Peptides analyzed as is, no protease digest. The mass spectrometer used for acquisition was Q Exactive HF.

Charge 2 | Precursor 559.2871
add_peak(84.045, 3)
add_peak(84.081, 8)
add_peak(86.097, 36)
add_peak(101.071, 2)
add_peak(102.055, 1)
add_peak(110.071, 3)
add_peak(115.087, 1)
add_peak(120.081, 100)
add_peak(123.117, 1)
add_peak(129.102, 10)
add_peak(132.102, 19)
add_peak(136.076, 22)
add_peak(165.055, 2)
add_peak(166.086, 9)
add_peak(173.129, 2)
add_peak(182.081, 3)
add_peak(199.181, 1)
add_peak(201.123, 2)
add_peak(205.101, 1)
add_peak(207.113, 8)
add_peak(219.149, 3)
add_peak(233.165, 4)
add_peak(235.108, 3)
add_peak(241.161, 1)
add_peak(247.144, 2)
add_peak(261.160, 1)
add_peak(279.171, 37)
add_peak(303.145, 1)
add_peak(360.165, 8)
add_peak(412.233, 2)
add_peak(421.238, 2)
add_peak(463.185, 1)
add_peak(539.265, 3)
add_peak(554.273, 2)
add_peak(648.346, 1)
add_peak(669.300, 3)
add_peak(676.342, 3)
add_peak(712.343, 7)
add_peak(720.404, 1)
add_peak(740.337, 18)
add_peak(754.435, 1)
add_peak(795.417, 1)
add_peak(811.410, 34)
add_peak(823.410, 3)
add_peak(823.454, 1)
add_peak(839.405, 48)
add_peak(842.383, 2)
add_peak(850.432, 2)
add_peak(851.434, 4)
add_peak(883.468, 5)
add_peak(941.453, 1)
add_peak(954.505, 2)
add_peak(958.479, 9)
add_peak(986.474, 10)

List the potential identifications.
YAYRDAVFL 99%

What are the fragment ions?
y1 132.102
y2 279.171
y6 720.404
y7 883.468
y8 954.505
b2 235.108
b4 554.273
b5 669.300
b6 740.337
b7 839.405
b8 986.474
y2-18 261.160
a2 207.113
a6 712.343
a7 811.410
a8 958.479
internal-VF-28 219.149
internal-VF 247.144
imm L/I 86.097
imm F 120.081
imm Y 136.076

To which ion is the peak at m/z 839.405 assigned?
The peak at m/z 839.405 belongs to b7, i.e. the first 7 residues (YAYRDAV), charge 1+.

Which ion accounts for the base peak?
Assignment for m/z 120.081: imm F, i.e. the immonium ion of phenylalanine.

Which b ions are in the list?
b2, b4, b5, b6, b7 and b8.